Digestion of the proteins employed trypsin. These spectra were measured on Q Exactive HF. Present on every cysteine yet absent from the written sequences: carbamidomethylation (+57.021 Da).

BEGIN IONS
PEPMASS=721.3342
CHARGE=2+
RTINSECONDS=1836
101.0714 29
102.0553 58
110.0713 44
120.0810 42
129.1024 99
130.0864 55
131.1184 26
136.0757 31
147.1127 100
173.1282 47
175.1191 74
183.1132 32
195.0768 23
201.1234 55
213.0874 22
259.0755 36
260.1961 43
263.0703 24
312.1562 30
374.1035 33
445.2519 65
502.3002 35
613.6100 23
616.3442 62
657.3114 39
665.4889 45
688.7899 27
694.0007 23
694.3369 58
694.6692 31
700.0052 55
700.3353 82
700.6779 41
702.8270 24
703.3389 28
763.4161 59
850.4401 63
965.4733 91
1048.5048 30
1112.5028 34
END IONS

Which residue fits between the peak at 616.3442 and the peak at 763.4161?
The spacing comes out at 147.0719. That corresponds to phenylalanine (F), residue mass 147.0684.

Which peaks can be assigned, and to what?
147.11 -> y1; 260.20 -> y2; 502.30 -> y4; 616.34 -> y5; 763.42 -> y6; 850.44 -> y7; 965.47 -> y8; 1112.50 -> y9; 201.12 -> b2; 129.10 -> y1-H2O; 130.09 -> y1-NH3; 1048.50 -> y9-CH4SO; 183.11 -> b2-H2O; 312.16 -> b3-H2O; 173.13 -> a2; 263.07 -> int(M(ox)D); 101.07 -> imm. Q; 102.06 -> imm. E; 120.08 -> imm. F

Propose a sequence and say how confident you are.
LSEM(ox)DSFNNQLK
Est. probability: 0.99

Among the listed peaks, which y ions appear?
y1, y2, y4, y5, y6, y7, y8 and y9.

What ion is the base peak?
At m/z 147.1127: y1, corresponding to the last residue (K), charge 1+.

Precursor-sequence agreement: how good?
Using the theoretical m/z of 721.3350, one obtains an error of -1.1 ppm.

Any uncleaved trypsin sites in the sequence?
None were missed.